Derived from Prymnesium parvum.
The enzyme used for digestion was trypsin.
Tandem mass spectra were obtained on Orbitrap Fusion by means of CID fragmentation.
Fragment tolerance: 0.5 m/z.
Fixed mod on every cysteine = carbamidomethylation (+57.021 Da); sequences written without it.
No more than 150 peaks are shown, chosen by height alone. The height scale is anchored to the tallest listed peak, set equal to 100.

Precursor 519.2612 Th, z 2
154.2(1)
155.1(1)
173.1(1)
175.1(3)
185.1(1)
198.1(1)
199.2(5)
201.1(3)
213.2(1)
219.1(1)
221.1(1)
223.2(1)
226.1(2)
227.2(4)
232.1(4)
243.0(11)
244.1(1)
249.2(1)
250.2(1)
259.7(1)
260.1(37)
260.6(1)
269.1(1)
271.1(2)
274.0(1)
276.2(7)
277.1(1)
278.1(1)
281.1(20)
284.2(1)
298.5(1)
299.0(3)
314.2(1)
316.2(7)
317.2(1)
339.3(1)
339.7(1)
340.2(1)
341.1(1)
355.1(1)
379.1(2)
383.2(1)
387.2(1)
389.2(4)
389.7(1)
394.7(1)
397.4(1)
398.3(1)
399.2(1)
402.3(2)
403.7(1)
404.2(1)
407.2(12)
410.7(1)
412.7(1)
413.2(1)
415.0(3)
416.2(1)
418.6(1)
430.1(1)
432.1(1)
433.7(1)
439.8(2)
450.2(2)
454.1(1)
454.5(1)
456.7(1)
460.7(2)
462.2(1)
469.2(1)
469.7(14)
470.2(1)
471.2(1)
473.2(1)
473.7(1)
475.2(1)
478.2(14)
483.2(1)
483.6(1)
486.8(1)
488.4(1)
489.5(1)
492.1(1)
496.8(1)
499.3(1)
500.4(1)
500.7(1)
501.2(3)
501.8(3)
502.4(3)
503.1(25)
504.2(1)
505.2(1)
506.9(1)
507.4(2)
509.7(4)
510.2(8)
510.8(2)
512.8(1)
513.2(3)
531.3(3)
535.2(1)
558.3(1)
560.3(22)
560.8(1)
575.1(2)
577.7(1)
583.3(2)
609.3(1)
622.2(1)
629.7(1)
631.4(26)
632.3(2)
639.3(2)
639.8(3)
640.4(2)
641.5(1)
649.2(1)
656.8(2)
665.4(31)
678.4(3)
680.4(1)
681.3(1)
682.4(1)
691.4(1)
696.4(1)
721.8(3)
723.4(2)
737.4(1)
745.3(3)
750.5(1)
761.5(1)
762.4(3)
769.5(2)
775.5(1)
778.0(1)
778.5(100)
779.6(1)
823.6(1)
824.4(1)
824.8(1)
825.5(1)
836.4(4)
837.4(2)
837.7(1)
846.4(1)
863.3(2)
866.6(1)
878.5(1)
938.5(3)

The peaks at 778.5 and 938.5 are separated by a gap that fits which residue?
A difference of 160.0 is observed; it matches cysteine (C) with carbamidomethylation, residue mass 160.0.

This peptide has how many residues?
9 residues.

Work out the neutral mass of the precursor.
1036.508 Da, which is the difference m/z − 1.00728 multiplied by 2.

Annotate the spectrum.
175.1 = y1 +R; 276.2 = y2 +T; 503.1 = y4 +NI; 560.3 = y5 +G; 281.1 = y5++; 631.4 = y6 +A; 316.2 = y6++; 778.5 = y7 +F; 938.5 = y8 +C; 469.7 = y8++; 260.1 = b2 +VC; 407.2 = b3 +F; 478.2 = b4 +A; 762.4 = b7 +GNI; 863.3 = b8 +T; 745.3 = b7-NH3; 232.1 = a2; 243.0 = b2-NH3 or y4-H2O++; 510.2 = p-H2O++; 504.2 = y4 13C; 779.6 = y7 13C

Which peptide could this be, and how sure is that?
VCFAGNITR
Match probability: 0.99

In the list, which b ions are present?
b2, b3, b4, b7 and b8.